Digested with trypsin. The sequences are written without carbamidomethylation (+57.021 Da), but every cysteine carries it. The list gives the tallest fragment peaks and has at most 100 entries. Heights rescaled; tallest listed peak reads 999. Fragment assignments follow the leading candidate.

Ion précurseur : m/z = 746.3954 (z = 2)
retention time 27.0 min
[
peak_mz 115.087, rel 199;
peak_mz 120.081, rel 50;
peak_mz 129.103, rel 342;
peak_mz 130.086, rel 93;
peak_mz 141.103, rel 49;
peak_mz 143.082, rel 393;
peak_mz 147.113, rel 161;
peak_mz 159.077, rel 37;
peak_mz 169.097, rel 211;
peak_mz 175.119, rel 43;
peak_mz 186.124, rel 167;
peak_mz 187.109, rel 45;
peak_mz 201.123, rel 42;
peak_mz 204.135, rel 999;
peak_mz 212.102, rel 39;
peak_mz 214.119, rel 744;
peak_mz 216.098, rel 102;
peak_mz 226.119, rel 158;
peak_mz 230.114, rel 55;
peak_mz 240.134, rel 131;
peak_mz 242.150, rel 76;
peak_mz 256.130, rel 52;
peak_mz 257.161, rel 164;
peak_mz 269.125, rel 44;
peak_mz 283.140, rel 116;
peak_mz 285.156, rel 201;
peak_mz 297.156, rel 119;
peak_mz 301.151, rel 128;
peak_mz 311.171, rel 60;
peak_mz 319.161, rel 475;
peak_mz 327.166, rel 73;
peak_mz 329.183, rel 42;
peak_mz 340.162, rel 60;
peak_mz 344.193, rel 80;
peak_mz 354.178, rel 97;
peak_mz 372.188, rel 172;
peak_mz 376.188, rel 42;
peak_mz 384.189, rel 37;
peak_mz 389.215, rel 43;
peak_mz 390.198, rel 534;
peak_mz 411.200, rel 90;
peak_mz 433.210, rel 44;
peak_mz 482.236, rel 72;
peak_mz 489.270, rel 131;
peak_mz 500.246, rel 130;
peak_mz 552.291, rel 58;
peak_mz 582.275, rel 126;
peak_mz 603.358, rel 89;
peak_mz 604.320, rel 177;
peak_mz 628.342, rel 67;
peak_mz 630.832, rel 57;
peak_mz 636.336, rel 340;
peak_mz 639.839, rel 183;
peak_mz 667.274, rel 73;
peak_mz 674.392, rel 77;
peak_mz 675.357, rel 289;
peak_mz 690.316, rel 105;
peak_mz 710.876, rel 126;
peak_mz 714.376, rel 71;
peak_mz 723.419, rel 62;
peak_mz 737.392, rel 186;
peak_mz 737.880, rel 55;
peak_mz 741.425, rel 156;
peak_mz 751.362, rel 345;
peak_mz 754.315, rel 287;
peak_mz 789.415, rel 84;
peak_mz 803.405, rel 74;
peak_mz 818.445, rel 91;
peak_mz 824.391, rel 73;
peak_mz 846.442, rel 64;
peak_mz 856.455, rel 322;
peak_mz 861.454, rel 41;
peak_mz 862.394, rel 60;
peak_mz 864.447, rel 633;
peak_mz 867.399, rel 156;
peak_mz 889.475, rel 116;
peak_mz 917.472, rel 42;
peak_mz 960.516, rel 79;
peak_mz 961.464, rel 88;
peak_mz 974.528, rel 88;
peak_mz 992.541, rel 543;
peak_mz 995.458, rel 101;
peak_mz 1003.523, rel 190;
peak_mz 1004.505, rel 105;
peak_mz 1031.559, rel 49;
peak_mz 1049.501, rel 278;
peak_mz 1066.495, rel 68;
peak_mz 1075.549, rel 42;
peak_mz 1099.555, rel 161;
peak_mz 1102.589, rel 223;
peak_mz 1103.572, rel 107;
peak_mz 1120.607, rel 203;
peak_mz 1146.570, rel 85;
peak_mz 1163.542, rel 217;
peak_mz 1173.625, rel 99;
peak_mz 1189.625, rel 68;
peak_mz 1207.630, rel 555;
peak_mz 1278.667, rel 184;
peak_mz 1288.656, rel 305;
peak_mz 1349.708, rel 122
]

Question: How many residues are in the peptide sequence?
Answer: Its length is 15 residues.

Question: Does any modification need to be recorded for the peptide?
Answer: No reportable modification.

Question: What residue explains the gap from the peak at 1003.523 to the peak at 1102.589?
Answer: Gap of 99.066 observed, consistent with residue mass 99.068 for valine (V).

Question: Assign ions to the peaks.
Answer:
m/z 147.113: y1
m/z 204.135: y2
m/z 319.161: y3
m/z 390.198: y4
m/z 489.270: y5
m/z 636.336: y6
m/z 751.362: y7
m/z 376.188: y7(2+)
m/z 864.447: y8
m/z 992.541: y9
m/z 1120.607: y10
m/z 1207.630: y11
m/z 604.320: y11(2+)
m/z 1278.667: y12
m/z 639.839: y12(2+)
m/z 1349.708: y13
m/z 675.357: y13(2+)
m/z 710.876: y14(2+)
m/z 143.082: b2
m/z 214.119: b3
m/z 285.156: b4
m/z 372.188: b5
m/z 500.246: b6
m/z 628.342: b7
m/z 741.425: b8
m/z 856.455: b9
m/z 1003.523: b10
m/z 1102.589: b11
m/z 1173.625: b12
m/z 1288.656: b13
m/z 129.103: y1-18
m/z 130.086: y1-17
m/z 187.109: y2-17
m/z 301.151: y3-18
m/z 846.442: y8-18
m/z 974.528: y9-18
m/z 1103.572: y10-17
m/z 552.291: y10-17(2+)
m/z 1189.625: y11-18
m/z 630.832: y12-18(2+)
m/z 354.178: b5-18
m/z 482.236: b6-18
m/z 723.419: b8-18
m/z 115.087: a2
m/z 186.124: a3
m/z 257.161: a4
m/z 344.193: a5
m/z 737.392: p-18(2+)
m/z 737.880: p-17(2+)
m/z 159.077: int. AS
m/z 212.102: int. AAS-18
m/z 216.098: int. SQ
m/z 230.114: int. AAS
m/z 433.210: int. DFVA
m/z 120.081: imm. F

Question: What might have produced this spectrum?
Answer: AAAASQKLDFVADGK (confidence 99%)
Further peaks fit a co-eluting peptide: KDATSGGSTGVPQPQNSAETFR, charge 3, m/z 745.69; its peaks: y1 175.119, y7 824.391, b10 862.394, b11 961.464, y9 1049.501